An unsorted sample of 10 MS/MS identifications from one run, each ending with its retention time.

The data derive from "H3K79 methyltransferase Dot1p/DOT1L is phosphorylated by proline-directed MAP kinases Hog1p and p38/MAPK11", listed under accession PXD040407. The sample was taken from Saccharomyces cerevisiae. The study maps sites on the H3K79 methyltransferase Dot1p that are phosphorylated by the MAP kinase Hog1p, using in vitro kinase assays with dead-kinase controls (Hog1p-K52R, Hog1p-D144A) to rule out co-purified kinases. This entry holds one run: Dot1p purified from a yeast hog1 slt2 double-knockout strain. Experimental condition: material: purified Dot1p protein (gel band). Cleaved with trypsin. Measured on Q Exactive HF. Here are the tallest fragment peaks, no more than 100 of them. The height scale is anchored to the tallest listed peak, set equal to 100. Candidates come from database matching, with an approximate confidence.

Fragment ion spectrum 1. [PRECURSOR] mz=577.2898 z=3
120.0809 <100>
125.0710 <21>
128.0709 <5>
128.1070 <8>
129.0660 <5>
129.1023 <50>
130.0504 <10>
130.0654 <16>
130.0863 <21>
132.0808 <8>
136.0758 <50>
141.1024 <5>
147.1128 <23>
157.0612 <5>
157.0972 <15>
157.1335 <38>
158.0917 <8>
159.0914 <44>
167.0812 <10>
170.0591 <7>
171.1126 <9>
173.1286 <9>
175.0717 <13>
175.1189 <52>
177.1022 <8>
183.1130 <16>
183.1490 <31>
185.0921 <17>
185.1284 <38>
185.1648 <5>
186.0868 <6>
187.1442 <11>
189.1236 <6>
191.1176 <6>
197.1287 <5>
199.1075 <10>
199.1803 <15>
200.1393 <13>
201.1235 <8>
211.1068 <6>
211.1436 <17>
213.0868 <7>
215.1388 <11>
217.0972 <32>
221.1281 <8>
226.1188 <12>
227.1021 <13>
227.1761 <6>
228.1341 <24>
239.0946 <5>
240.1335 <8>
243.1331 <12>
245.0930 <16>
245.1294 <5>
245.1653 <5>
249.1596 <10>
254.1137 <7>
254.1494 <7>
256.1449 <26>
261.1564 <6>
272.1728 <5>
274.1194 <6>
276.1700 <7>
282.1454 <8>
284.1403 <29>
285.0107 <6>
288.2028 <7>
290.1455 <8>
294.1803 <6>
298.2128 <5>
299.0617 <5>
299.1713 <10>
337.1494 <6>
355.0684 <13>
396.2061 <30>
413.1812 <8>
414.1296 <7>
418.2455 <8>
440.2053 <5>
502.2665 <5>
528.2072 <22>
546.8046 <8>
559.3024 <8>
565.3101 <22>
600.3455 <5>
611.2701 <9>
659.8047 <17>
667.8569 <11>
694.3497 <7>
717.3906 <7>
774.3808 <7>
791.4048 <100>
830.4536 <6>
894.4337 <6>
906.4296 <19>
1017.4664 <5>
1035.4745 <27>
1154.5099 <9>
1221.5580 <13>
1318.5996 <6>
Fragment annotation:
120.0809	immonium F
157.1335	a2
158.0917	y1-NH3
159.0914	immonium W
175.1189	y1
185.1284	b2
290.1455	y2
298.2128	b3
299.1713	int AIN
396.2061	y6(2+)
413.1812	int PWE
418.2455	y3
502.2665	int PEFK
528.2072	int PWED
565.3101	y4
659.8047	y10(2+)
694.3497	y5
774.3808	y6-NH3
791.4048	y6
906.4296	y7
1017.4664	y8-H2O
1035.4745	y8
1221.5580	y9
1318.5996	y10
Candidate peptides: {"LAINPWEDPEFKDR": 0.99}
Retention time: 33.8 min

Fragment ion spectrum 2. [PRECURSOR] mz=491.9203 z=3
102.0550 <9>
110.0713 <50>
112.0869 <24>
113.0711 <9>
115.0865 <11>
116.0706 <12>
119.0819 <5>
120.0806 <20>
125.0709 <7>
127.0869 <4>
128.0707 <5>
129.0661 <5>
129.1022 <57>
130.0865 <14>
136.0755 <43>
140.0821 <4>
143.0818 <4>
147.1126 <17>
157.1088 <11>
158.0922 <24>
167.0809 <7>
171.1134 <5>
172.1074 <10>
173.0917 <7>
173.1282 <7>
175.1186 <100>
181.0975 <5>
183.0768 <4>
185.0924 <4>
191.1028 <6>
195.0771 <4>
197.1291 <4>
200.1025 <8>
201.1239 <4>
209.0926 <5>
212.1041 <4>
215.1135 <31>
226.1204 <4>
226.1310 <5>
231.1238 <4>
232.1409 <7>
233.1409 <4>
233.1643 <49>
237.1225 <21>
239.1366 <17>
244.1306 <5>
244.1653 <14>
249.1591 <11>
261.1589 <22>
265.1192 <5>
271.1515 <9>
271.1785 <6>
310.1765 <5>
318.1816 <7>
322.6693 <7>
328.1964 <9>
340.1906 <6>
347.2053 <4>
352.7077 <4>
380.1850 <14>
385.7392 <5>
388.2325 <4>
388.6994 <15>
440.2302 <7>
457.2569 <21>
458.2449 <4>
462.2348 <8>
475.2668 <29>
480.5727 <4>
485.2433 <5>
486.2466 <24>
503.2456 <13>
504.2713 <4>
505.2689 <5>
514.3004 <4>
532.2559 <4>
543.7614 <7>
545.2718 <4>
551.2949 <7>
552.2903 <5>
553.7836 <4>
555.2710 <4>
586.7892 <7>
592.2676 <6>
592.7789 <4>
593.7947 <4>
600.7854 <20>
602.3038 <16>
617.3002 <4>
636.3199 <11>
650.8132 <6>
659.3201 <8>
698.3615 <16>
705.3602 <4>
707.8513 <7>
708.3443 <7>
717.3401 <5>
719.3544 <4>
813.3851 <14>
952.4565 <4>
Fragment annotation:
110.0713	immonium H
112.0869	immonium R-NH3
120.0806	immonium F
136.0755	immonium Y
157.1088	y1-H2O
158.0922	y1-NH3
175.1186	y1
244.1306	b4-H2O(2+)
271.1515	b2
322.6693	b5-NH3(2+)
380.1850	b6-NH3(2+)
388.2325	y3
388.6994	b6(2+)
462.2348	b7(2+)
485.2433	y7(2+)
486.2466	precursor-NH3(3+)
505.2689	b4
543.7614	b8(2+)
545.2718	y8-NH3(2+)
551.2949	y4
553.7836	y8(2+)
592.2676	b9-NH3(2+)
593.7947	y9-NH3(2+)
600.7854	b9(2+)
602.3038	y9(2+)
650.8132	y10-NH3(2+)
659.3201	y10(2+)
698.3615	y5
813.3851	y6
952.4565	y7-NH3
Candidate peptides: {"RNPHRDFYNVR": 0.99}
Retention time: 21.3 min

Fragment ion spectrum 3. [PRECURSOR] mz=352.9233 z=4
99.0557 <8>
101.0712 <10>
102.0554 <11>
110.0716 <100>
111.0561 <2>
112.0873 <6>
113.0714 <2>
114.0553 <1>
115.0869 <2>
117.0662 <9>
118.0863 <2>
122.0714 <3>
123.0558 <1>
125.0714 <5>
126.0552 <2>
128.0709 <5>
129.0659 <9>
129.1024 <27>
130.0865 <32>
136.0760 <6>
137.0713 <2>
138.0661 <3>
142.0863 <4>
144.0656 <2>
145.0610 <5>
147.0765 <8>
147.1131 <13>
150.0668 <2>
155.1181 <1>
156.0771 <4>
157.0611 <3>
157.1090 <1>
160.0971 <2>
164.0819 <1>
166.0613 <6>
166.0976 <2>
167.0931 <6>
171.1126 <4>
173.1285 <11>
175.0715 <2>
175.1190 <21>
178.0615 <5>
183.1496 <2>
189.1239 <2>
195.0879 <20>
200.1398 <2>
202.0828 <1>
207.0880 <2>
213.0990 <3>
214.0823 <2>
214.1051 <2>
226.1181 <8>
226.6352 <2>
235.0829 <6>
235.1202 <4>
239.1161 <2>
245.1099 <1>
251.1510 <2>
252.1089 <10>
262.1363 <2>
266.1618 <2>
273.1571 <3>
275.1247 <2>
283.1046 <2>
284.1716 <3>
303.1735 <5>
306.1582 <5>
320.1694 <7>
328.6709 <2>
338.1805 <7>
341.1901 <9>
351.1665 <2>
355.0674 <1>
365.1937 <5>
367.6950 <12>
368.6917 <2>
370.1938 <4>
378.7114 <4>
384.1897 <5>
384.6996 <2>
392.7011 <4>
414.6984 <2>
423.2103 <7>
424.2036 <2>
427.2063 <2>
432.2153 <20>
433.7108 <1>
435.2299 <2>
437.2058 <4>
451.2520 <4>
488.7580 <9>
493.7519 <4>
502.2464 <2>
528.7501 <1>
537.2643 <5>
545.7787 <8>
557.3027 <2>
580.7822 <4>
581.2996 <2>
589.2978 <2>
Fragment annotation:
102.0554	immonium E
110.0716	immonium H
112.0873	immonium R-NH3
117.0662	a2
145.0610	b2
157.1090	y1-H2O
175.1190	y1
214.0823	b3-H2O
303.1735	y4(2+)
367.6950	y5(2+)
423.2103	y6-H2O(2+)
432.2153	y6(2+)
451.2520	y3-NH3
488.7580	y7(2+)
537.2643	y8-NH3(2+)
545.7787	y8(2+)
580.7822	y9-NH3(2+)
589.2978	y9(2+)
Candidate peptides: {"GSSSNIEEHHRR": 0.99}
Retention time: 16.4 min

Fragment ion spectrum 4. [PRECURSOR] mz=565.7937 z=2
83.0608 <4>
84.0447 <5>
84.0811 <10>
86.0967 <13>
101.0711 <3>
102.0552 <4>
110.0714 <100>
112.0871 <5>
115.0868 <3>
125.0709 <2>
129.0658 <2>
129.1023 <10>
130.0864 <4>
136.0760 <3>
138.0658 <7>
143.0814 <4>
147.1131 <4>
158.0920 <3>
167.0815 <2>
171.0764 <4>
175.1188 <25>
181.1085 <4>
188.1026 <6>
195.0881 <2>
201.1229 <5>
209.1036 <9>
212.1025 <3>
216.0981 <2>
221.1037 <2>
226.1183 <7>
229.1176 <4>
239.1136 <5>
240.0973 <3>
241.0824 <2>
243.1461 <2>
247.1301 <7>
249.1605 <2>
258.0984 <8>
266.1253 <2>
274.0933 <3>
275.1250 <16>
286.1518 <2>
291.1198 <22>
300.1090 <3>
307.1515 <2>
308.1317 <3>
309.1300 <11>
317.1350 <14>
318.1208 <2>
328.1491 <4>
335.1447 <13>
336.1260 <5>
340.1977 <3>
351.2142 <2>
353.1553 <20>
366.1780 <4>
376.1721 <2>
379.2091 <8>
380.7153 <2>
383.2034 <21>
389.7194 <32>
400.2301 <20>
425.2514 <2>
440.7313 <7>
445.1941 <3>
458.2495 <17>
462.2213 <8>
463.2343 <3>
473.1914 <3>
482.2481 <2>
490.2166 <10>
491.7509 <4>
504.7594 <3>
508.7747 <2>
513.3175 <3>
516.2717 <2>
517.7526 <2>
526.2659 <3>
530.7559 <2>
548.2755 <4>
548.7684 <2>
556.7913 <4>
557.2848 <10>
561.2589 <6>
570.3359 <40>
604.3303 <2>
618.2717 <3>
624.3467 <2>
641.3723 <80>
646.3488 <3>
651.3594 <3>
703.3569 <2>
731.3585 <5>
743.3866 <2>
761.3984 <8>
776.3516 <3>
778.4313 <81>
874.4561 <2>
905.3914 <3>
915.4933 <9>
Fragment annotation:
84.0447	immonium Q-NH3
86.0967	immonium L/I
101.0711	immonium Q
110.0714	immonium H
112.0871	immonium R-NH3
129.0658	int AG
158.0920	y1-NH3
175.1188	y1
181.1085	int HA-CO
188.1026	a2
209.1036	int HA
216.0981	b2
221.1037	int TH-H2O
226.1183	int PQ
239.1136	int TH
247.1301	int HH-CO
266.1253	int HAG
275.1250	int HH
286.1518	y2-NH3
335.1447	b3-H2O
353.1553	b3
376.1721	int THH
379.2091	int HAGL
383.2034	y3-NH3
389.7194	y7(2+)
400.2301	y3
458.2495	y8(2+)
462.2213	a4
473.1914	b4-NH3
490.2166	b4
508.7747	y9(2+)
513.3175	y4
556.7913	precursor-H2O(2+)
557.2848	precursor-NH3(2+)
570.3359	y5
618.2717	b6
624.3467	y6-NH3
641.3723	y6
731.3585	b7
761.3984	y7-NH3
778.4313	y7
915.4933	y8
Candidate peptides: {"NTHHAGLPQR": 0.99}
Retention time: 18.5 min

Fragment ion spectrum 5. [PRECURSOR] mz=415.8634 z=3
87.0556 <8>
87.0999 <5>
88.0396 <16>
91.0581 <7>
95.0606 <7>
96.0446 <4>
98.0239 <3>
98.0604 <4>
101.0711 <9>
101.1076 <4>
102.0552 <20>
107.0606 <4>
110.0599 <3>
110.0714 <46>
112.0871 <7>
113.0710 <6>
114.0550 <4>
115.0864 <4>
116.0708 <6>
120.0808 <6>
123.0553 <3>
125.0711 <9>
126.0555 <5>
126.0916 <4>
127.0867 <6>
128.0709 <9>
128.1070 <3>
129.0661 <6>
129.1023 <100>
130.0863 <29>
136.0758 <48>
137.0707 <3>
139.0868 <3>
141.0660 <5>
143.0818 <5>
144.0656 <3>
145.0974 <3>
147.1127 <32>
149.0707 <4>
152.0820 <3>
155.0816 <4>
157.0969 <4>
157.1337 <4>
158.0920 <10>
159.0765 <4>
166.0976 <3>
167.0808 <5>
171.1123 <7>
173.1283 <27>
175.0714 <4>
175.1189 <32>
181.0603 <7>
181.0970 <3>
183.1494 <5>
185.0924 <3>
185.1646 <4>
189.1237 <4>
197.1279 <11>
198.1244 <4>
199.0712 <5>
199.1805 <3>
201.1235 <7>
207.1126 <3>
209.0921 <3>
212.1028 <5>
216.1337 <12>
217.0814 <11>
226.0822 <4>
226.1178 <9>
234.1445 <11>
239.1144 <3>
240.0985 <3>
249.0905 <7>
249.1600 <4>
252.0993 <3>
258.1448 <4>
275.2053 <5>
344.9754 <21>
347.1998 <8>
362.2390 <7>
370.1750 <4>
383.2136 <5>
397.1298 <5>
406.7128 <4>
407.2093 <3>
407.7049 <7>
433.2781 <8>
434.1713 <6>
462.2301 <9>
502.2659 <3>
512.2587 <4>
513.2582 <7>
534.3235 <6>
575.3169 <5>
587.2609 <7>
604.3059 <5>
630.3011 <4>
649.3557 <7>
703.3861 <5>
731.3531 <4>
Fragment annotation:
87.0556	immonium N
88.0396	immonium D
101.1076	immonium K
129.1023	y1-H2O
130.0863	y1-NH3
136.0758	immonium Y
147.1127	y1
185.0924	b2-CH4SO
249.0905	b2
275.2053	y2
362.2390	y3
370.1750	b4-CH4SO
406.7128	y7(2+)
433.2781	y4
434.1713	b4
534.3235	y5
649.3557	y6
Candidate peptides: {"M[+15.9949]TNAYDTASKK": 0.99}
Retention time: 18.3 min

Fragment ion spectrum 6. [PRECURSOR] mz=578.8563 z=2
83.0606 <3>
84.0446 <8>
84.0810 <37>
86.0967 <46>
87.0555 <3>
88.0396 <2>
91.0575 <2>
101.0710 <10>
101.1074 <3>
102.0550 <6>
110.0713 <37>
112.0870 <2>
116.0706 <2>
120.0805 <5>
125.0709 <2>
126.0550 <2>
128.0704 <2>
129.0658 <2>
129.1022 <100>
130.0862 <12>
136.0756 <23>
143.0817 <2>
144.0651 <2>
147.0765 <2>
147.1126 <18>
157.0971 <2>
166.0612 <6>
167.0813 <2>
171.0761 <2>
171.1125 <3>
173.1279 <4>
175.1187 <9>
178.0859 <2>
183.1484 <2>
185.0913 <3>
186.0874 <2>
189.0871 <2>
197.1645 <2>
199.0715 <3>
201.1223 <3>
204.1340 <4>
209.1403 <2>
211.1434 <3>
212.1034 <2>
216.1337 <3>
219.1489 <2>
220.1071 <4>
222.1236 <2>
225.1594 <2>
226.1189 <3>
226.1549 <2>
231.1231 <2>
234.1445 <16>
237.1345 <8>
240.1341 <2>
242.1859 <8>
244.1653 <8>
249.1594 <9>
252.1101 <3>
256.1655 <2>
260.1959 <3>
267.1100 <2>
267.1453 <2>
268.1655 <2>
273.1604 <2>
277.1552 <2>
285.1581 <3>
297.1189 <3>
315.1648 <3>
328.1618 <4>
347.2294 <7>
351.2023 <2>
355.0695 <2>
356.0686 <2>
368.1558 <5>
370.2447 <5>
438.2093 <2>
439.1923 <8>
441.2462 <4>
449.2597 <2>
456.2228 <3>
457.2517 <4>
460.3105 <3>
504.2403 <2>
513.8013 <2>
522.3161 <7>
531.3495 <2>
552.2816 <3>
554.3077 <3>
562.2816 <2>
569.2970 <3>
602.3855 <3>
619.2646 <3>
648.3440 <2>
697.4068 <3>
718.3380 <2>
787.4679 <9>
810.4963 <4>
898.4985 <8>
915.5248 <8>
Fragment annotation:
84.0446	immonium Q-NH3
84.0810	immonium K-NH3
86.0967	immonium L/I
101.0710	immonium Q
101.1074	immonium K
129.1022	y1-H2O
130.0862	y1-NH3
147.1126	y1
216.1337	y2-H2O
225.1594	b2-NH3
234.1445	y2
242.1859	b2
256.1655	int AAI
328.1618	int GQAA
347.2294	y3
370.2447	b3
449.2597	y9-H2O(2+)
460.3105	y4
513.8013	y10-NH3(2+)
522.3161	y10(2+)
531.3495	y5
602.3855	y6
697.4068	b7
787.4679	y8
898.4985	y9-NH3
915.5248	y9
Candidate peptides: {"IKQGQAAIISK": 0.99}
Retention time: 22.1 min

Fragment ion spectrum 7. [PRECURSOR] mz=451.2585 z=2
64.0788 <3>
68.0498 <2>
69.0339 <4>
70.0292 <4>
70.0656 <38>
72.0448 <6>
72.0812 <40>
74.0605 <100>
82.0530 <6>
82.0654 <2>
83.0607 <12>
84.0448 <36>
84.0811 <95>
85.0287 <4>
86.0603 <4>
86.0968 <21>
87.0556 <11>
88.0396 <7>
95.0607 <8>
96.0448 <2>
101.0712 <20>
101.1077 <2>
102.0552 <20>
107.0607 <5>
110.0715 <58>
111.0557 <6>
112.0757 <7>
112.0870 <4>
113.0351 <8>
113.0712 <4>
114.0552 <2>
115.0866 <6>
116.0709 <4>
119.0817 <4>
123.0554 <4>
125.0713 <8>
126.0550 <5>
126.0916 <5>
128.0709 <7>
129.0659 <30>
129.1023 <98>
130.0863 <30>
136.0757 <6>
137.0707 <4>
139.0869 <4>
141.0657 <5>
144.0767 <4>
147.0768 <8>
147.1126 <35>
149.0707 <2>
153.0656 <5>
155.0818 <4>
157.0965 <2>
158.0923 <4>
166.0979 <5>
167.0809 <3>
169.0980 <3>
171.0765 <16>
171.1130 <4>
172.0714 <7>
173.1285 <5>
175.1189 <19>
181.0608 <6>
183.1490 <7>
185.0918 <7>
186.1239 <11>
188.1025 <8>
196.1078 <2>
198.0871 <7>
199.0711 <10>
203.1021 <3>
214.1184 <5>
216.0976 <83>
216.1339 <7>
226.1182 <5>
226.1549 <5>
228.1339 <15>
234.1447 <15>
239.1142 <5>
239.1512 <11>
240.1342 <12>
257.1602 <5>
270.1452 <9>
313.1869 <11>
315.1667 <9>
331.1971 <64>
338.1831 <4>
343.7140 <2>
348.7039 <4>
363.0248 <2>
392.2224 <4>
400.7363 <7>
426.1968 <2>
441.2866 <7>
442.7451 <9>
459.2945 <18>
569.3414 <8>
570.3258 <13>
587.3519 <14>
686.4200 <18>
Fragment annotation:
70.0656	immonium P
72.0812	immonium V
74.0605	a1
84.0448	immonium Q-NH3
84.0811	immonium K-NH3
87.0556	immonium N
101.0712	immonium Q
101.1077	immonium K
129.1023	y1-H2O
130.0863	y1-NH3
147.1126	y1
157.0965	int PS-CO
167.0809	int PS-H2O
185.0918	int PS
186.1239	int NV-CO
188.1025	a2
198.0871	b2-H2O
199.0711	b2-NH3
214.1184	int NV
216.0976	b2
216.1339	y2-H2O
226.1549	int KP
228.1339	int VQ
234.1447	y2
257.1602	int QK
313.1869	y3-H2O
315.1667	b3
331.1971	y3
343.7140	y6(2+)
392.2224	y7-NH3(2+)
400.7363	y7(2+)
426.1968	b4-NH3
441.2866	y4-H2O
442.7451	precursor-NH3(2+)
459.2945	y4
569.3414	y5-H2O
570.3258	y5-NH3
587.3519	y5
686.4200	y6
Candidate peptides: {"TNVQKPSK": 0.99}
Retention time: 16.5 min

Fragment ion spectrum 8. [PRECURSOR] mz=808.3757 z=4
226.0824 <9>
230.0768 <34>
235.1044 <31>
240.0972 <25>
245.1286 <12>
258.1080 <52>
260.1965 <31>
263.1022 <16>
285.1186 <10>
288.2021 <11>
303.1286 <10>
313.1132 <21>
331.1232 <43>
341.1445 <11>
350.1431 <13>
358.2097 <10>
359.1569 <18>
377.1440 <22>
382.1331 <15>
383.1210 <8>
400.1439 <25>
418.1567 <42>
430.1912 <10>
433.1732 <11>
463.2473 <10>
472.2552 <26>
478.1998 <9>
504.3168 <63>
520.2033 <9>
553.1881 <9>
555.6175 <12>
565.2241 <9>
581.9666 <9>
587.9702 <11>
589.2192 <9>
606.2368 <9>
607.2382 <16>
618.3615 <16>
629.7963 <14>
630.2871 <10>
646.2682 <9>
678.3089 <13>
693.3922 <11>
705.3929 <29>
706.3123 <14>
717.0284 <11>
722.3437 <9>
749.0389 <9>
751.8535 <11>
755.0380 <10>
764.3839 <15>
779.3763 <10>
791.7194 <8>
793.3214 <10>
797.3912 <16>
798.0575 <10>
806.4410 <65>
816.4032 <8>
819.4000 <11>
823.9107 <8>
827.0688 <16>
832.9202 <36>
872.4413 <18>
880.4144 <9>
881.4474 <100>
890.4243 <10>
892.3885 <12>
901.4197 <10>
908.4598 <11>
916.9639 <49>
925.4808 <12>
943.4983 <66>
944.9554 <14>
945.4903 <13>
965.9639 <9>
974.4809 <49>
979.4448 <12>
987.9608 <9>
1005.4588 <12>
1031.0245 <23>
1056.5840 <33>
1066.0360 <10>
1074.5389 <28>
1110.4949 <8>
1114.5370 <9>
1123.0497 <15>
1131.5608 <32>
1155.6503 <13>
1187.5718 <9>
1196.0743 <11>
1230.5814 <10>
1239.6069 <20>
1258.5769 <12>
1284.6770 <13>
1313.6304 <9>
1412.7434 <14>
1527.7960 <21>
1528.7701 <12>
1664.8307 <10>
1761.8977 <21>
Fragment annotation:
230.0768	int ND
245.1286	int PF
258.1080	b3-H2O
260.1965	y2
263.1022	int DF
285.1186	int STN-H2O
303.1286	int STN
313.1132	int TND-H2O
331.1232	int TND
350.1431	int PHD
358.2097	int PFL
359.1569	b4-H2O
377.1440	int NDF
418.1567	int STND
430.1912	int NSLD
463.2473	y8-H2O(2+)
472.2552	y8(2+)
504.3168	y4
555.6175	y14(3+)
587.9702	y15(3+)
606.2368	b6
618.3615	y5
705.3929	y6
706.3123	int PHDQEV
764.3839	y13(2+)
806.4410	y7
823.9107	y14-H2O(2+)
832.9202	y14(2+)
872.4413	y15-H2O(2+)
881.4474	y15(2+)
908.4598	y16-NH3(2+)
916.9639	y16(2+)
925.4808	y8-H2O
943.4983	y8
965.9639	y17-NH3(2+)
974.4809	y17(2+)
1031.0245	y18(2+)
1056.5840	y9
1066.0360	y19-NH3(2+)
1074.5389	y19(2+)
1123.0497	y20-NH3(2+)
1131.5608	y20(2+)
1155.6503	y10
1187.5718	y21-NH3(2+)
1196.0743	y21(2+)
1230.5814	y22-H2O(2+)
1239.6069	y22(2+)
1412.7434	y12
1527.7960	y13
1664.8307	y14
1761.8977	y15
Candidate peptides: {"STSTNDFSENSLDAPHDQEVIHTSNPFLK": 0.99}
Retention time: 32.3 min

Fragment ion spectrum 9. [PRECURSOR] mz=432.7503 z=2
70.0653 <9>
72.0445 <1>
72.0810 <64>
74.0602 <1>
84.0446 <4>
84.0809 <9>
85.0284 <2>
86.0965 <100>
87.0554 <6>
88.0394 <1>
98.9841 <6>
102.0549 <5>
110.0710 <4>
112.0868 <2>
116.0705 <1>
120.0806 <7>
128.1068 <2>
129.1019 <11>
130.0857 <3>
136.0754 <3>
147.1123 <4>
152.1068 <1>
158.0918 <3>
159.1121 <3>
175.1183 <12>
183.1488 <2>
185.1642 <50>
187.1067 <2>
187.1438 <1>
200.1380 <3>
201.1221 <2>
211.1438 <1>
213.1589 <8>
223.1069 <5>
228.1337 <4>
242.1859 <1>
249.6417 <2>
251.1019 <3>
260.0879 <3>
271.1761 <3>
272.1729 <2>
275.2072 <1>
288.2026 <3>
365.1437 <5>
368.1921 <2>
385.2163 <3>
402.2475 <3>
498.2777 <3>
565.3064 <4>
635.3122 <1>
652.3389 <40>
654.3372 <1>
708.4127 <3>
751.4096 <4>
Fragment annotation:
72.0810	immonium V
86.0965	immonium L/I
87.0554	immonium N
112.0868	immonium R-NH3
136.0754	immonium Y
158.0918	y1-NH3
159.1121	int VS-CO
175.1183	y1
185.1642	a2
187.1067	int VS
200.1380	int NI-CO
213.1589	b2
223.1069	int SY-CO
228.1337	int NI
251.1019	int SY
271.1761	y2-NH3
288.2026	y2
365.1437	int SYN
385.2163	y3-NH3
402.2475	y3
565.3064	y4
635.3122	y5-NH3
652.3389	y5
751.4096	y6
Candidate peptides: {"LVSYNIR": 0.99}
Retention time: 26.8 min

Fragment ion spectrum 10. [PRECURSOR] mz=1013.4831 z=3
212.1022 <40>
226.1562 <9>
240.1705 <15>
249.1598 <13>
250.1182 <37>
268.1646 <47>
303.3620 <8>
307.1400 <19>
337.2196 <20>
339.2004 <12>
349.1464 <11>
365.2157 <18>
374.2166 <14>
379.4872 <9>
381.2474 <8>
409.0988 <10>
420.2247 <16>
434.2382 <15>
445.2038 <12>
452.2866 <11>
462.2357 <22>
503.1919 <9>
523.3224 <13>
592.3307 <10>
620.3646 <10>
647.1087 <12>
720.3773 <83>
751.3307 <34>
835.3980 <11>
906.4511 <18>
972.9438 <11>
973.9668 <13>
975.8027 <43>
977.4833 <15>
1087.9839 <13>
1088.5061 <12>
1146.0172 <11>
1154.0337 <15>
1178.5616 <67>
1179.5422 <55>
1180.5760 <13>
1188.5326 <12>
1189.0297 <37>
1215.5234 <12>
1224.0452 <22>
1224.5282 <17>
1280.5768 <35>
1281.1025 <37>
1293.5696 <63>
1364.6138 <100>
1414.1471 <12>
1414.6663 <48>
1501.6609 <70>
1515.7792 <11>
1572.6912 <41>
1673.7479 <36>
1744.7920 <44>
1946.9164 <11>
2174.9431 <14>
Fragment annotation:
212.1022	b2
268.1646	int PGI
349.1464	b4-NH3
365.2157	int PPGI
374.2166	y3
381.2474	int PGIL
445.2038	y8-NH3(2+)
452.2866	int PGILA
462.2357	b5-NH3
523.3224	int PGILAA
592.3307	y5
720.3773	y6
751.3307	y14(2+)
835.3980	y7
906.4511	y8
972.9438	y19(2+)
977.4833	y9
1178.5616	y11
1179.5422	y23-H2O(2+)
1188.5326	y23(2+)
1215.5234	y24-NH3(2+)
1224.0452	b25(2+)
1280.5768	y25(2+)
1293.5696	y12
1364.6138	y13
1414.1471	y28(2+)
1501.6609	y14
1572.6912	y15
1673.7479	y16
1744.7920	y17
Candidate peptides: {"NPPGILAAMNDSIATAHADSNAADQAFAQR": 0.99}
Retention time: 37.7 min